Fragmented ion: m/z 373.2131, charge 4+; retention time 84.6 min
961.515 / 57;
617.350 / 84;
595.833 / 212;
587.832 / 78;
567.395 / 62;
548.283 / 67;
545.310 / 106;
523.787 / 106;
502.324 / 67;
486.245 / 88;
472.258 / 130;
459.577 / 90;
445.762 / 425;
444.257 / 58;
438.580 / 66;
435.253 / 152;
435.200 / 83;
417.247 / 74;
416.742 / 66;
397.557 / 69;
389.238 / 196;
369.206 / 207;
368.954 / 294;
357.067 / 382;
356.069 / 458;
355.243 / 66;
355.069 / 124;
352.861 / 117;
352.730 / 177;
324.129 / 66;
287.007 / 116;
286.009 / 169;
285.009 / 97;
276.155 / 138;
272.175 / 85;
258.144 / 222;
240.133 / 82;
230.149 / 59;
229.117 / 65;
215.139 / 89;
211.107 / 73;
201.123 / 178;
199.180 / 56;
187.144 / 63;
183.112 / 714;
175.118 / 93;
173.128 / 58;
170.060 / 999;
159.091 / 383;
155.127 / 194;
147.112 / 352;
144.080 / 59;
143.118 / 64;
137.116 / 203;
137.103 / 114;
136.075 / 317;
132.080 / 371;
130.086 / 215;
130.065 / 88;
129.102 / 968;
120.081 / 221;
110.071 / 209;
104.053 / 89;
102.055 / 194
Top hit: WITKESKDILEK, high, 99%
Modified residues: none; Elemental formula: C68H112N16O21; Calculated monoisotopic mass: 1488.8188 Da; Mass error: +3.0 ppm; Matched intensity: 37%; Source protein: Protein kinase C delta type (PRKCD, Q05655); Residues: 570-581; Neutral mass: 1488.823 Da; Residues whose order the peaks leave open: S6-K7
Peak identities: y(1) = 147.112, y(2) = 276.155, y(3) = 389.238, y(4) = 502.324, y(5) = 617.350, y(7)^2 = 416.742, y(8) = 961.515, y(9)^2 = 545.310, y(10)^2 = 595.833, y(10)^3 = 397.557, y(11)^3 = 435.253, y(1)-H2O = 129.102, y(1)-NH3 = 130.086, y(2)-H2O = 258.144, y(8)-H2O^2 = 472.258, b(8)-NH3^2 = 486.245, a(2) = 272.175, p-NH3^4 = 368.954, immonium E = 102.055, immonium W = 159.091, p-NH3^4 13C = 369.206

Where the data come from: Sampled organism(s): Homo sapiens. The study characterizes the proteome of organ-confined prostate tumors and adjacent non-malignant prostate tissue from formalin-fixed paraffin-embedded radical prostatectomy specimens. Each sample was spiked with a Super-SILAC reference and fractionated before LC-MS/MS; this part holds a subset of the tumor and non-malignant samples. Recorded for this sample: material: prostate tissue (FFPE radical prostatectomy); extract: whole cell protein extract, SAX fractionated; method: Super-SILAC spike-in reference, Q Exactive. Proteins were subjected to digestion with trypsin. Fragmentation technique: HCD.